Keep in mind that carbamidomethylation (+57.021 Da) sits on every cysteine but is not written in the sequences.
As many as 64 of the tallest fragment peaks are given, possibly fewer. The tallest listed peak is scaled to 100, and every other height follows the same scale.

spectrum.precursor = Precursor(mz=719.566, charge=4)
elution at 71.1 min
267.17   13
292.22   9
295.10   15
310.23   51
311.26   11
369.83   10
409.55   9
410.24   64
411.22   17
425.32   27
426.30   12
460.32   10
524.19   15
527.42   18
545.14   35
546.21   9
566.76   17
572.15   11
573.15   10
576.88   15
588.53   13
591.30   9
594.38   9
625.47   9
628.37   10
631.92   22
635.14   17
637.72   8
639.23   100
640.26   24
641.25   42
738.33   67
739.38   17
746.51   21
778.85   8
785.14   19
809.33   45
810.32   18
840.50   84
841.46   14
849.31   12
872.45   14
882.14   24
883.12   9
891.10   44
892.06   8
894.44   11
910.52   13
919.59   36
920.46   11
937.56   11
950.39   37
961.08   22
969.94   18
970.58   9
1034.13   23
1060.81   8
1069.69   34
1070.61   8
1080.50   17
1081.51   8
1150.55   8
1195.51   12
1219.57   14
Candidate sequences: {"M[Oxidation]HNEQVQGLVSHDGMTGTQAVDDM[Oxidation]SR": "65%", "MHNEQVQGLVSHDGM[Oxidation]TGTQAVDDM[Oxidation]SR": "35%"}
Too few site-determining ions to place the modification firmly.
Source protein: NADH-quinone oxidoreductase subunit B (nuoB, Q6MIR4); Location: 1-26; Taxon: Bdellovibrio bacteriovorus; Measured neutral mass: 2874.235 Da
Matched peaks, taking the likeliest candidate: {"267.17": "b2-H2O", "524.19": "y4", "527.42": "b9++", "576.88": "b10++", "639.23": "y5", "640.26": "y5 isotope", "738.33": "y6", "739.38": "y6 isotope", "746.51": "b13++ or b21+++", "809.33": "y7", "810.32": "y7 isotope", "840.50": "b15++", "891.10": "b16++", "910.52": "b17-H2O++ or y25+++", "919.59": "b17++", "937.56": "y8", "961.08": "b18-H2O++", "969.94": "b18++", "1034.13": "b19++", "1069.69": "b20++"}

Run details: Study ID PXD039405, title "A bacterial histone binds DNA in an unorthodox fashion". Sample conditions: organism: Bdellovibrio bacteriovorus; material: cells; extract: sucrose gradient top fraction (soluble cytosolic proteins); method: LTQ Orbitrap Velos, CID, 120 min stepped gradient. Protease: trypsin. Fragmentation used: CID. Fragment m/z values are accurate only to about 0.5.